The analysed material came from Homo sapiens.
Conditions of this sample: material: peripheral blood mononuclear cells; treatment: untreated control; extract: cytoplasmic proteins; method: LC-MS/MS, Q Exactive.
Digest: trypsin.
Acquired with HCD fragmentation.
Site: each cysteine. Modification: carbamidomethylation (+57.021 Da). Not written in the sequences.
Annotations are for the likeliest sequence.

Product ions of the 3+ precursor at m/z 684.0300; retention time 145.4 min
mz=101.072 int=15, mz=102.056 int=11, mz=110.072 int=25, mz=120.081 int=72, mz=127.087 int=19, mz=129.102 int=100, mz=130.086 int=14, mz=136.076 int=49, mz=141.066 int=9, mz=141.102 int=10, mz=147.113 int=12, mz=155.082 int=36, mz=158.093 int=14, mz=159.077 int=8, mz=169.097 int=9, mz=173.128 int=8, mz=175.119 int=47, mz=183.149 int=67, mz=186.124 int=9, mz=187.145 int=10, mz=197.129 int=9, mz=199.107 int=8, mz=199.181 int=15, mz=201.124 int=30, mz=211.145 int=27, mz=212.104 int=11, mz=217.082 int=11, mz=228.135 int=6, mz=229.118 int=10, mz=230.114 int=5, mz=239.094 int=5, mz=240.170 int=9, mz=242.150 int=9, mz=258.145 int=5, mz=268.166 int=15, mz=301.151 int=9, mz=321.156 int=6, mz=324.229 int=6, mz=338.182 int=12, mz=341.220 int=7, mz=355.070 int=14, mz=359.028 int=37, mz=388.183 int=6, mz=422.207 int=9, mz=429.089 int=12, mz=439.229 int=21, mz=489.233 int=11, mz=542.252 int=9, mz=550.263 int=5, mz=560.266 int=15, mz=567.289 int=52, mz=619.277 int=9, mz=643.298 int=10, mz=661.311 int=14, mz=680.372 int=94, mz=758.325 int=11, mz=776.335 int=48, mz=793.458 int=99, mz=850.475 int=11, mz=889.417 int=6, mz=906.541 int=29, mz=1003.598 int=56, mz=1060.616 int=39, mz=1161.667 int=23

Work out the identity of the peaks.
m/z 175.119: y1
m/z 338.182: y2
m/z 439.229: y3
m/z 567.289: y4
m/z 680.372: y5
m/z 793.458: y6
m/z 906.541: y7
m/z 1003.598: y8
m/z 1060.616: y9
m/z 1161.667: y10
m/z 301.151: b3
m/z 388.183: b4
m/z 489.233: b5
m/z 560.266: b6
m/z 661.311: b7
m/z 776.335: b8
m/z 889.417: b9
m/z 158.093: y1-NH3
m/z 321.156: y2-NH3
m/z 422.207: y3-NH3
m/z 550.263: y4-NH3
m/z 542.252: b6-H2O
m/z 643.298: b7-H2O
m/z 758.325: b8-H2O
m/z 127.087: GP-CO internal
m/z 141.066: TG-H2O internal
m/z 155.082: GP internal
m/z 159.077: TG internal
m/z 183.149: PI-CO internal
m/z 186.124: GK internal
m/z 201.124: DI-CO internal
m/z 211.145: PI internal
m/z 212.104: QT-H2O internal
m/z 217.082: TD internal
m/z 229.118: DI internal
m/z 230.114: QT internal
m/z 242.150: LQ internal
m/z 268.166: GPI internal
m/z 324.229: PII internal
m/z 101.072: imm. Q
m/z 136.076: imm. Y

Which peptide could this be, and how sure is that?
1. DGKSTATDITGPIILQTYR (99%)